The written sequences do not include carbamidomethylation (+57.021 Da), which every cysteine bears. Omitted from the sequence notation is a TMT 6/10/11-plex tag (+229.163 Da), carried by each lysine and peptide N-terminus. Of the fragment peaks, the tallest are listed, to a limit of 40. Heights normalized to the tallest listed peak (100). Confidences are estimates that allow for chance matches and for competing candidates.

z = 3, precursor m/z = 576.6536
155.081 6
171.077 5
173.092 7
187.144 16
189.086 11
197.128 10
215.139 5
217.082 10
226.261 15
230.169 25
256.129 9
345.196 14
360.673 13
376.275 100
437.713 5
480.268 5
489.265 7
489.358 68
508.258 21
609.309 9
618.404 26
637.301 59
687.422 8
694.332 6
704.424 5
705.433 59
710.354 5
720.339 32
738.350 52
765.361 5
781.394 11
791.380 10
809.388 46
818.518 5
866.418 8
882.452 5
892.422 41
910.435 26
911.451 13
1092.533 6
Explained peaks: y1 at 376.275, y2 at 489.358, y4 at 705.433, b3 at 637.301, b4 at 738.350, b5 at 809.388, b6-H2O at 892.422, b4-H2O at 720.339, y3 at 618.404, b6 at 910.435, tag ion at 230.169, b2 at 508.258, int TL-CO at 187.144, b1 at 345.196, int SE-CO at 189.086, a5 at 781.394, int SE at 217.082, b5-H2O at 791.380, int TL-H2O at 197.128, a3 at 609.309, y4-H2O at 687.422, int TA at 173.092, int TA-H2O at 155.081, b8-H2O at 1092.533, a4 at 710.354, y5 at 818.518, int TL at 215.139, a2 at 480.268
Peptide candidates:
1. DYETATLSEIK	near certain, 99%
Formula: C71[13C]8H128N14[15N]2O26 | Mass error: -0.3 ppm | Matched intensity: 88% | Source protein: Alpha-actinin-1 (ACTN1, P12814) | Organism: Homo sapiens

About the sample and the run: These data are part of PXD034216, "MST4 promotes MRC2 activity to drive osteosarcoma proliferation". The sample was taken from Homo sapiens. Recorded for this sample: strain: SaOS-2; material: osteosarcoma cells; tmt mix: MST4 overexpression and empty vector control, three replicates each. Peptides were produced with trypsin as the protease. Measured on Orbitrap Fusion (HCD).